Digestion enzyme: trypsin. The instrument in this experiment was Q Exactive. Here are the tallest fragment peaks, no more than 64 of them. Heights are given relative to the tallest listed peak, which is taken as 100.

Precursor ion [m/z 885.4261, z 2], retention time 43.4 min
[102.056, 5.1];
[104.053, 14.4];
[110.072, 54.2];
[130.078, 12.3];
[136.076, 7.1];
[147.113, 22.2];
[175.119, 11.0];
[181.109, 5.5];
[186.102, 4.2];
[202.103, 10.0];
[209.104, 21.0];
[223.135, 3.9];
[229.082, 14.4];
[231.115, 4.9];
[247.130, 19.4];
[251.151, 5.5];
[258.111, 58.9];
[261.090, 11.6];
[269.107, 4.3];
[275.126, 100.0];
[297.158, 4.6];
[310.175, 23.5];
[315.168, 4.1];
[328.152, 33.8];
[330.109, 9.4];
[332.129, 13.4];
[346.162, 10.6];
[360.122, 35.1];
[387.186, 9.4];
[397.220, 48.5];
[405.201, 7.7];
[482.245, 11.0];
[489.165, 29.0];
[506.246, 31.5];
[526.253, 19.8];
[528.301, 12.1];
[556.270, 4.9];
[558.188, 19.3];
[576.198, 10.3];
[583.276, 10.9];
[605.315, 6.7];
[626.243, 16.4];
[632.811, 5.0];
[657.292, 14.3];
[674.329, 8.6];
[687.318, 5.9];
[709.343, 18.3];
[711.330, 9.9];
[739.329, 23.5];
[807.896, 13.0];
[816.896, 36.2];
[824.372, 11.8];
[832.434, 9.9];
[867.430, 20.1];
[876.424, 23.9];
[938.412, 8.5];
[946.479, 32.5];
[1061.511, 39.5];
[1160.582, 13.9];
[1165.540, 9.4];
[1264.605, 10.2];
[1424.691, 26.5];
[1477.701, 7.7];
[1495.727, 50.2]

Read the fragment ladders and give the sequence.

From precursor m/z 885.4261 and charge 2+, the neutral mass comes to 1768.838 Da.

y series (read from the C-terminus; start 19.018, water plus a proton):
y1 147.113: +128.095 = K
y3 405.201: +258.088 = a mass that would fit E + E
y4 506.246: +101.045 = T
y5 605.315: +99.069 = V
y7 832.434: +227.119 = a gap consistent with A + R, or L/I + N, or Q + V
y8 946.479: +114.045 = N
y9 1061.511: +115.032 = a mass that would fit D
y10 1160.582: +99.071 = V
y12 1424.691: +264.109 = a gap consistent with T + Y
y13 1495.727: +71.036 = A
Last y -> MH+ (whole peptide): 274.12 = a mass that would fit H + H

b ions read from the N-terminal end; the starting point is a proton (1.007):
b2 275.126: +274.119 = a mass that would fit H + H
b3 346.162: +71.036 = A
b? 709.343: +363.181 = a gap (residues unknown)
b? 824.372: +115.029 = a mass that would fit D
b? 938.412: +114.040 = N
b? 1165.540: +227.128 = a gap consistent with A + R, or L/I + N, or Q + V
b? 1264.605: +99.065 = V

From these steps alone: [gap 274.119]A[gap 264.109]V[gap 115.029]N[gap 227.128]VT[gap 258.088]K.

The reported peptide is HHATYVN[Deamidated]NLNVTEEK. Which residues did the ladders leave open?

274.119 = HH (calculated 274.118)
264.109 = TY (calculated 264.111)
115.029 = N[Deamidated] (calculated 115.027)
227.128 = LN (calculated 227.127)
258.088 = EE (calculated 258.085)
The whole peptide comes to 1768.838 Da, against 1768.838 measured.

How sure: almost certain
Fragment matches:
b2+ 275.126
immonium H 110.072
y13+ 1495.727
y9+ 1061.511
y14++ 816.896
b3-H2O+ 328.152
y8+ 946.479
y4+ 506.246
y12+ 1424.691
parent-H2O++ 876.424
y1+ 147.113
internal HA 209.104
b9++ 526.253
a2+ 247.130
b6+ 709.343
y10+ 1160.582
y14-H2O++ 807.896
b7+ 824.372
b10++ 583.276
b3+ 346.162
b11+ 1264.605
y7+ 832.434
y3-H2O+ 387.186
b10+ 1165.540
b12-H2O++ 674.329
b8+ 938.412
y3+ 405.201
immonium Y 136.076
y5+ 605.315
internal HA-CO 181.109
immonium E 102.056
b11++ 632.811
internal NVT-H2O 297.158
internal NVT 315.168